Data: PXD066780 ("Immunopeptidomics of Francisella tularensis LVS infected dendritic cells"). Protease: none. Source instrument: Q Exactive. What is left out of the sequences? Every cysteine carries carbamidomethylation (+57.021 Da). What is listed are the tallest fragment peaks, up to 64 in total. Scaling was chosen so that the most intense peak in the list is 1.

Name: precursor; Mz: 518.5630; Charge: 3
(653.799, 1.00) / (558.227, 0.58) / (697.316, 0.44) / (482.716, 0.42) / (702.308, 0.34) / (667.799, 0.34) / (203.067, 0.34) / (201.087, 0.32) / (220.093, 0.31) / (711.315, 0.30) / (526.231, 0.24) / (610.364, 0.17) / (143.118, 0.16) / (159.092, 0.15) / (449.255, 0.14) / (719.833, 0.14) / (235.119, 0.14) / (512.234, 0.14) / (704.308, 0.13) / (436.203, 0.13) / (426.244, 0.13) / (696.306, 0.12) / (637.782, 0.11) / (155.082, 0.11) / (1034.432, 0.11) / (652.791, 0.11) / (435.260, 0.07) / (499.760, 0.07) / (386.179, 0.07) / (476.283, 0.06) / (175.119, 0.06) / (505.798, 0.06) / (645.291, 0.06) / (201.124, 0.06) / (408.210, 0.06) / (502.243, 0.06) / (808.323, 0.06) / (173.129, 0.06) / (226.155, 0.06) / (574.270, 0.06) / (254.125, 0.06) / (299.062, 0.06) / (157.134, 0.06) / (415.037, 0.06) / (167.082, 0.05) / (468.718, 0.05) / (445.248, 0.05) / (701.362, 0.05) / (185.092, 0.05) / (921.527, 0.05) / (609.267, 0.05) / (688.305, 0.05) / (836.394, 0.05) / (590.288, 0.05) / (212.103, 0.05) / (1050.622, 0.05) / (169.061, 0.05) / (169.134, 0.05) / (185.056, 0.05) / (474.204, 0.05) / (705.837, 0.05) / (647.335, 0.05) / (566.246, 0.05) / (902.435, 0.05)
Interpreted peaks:
220.093	y2+ +SN
386.179	b3+ +NRD
558.227	b5+ +GD
808.323	b7+ +SY
482.716	b8++ +R
526.231	b9++ +S
667.799	b11++ +PW
711.315	b12++ +S
203.067	y2-NH3+
254.125	b2-NH3+
474.204	b8-NH3++
1034.432	b9-NH3+
566.246	b10-NH3++
702.308	b12-H2O++
159.092	Imm-W
Peptide: NRDGDSYRSPWSN
Probability: 99%
Modified residues: none; Elemental formula: C64H92N22O24; Cleavages seen: 7 of 12; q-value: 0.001; From protein: F-actin-capping protein subunit beta (Capzb, P47757); Species: Mus musculus; Stretches of unproven order: N1-D3, G4-D5, S6-Y7, P10-W11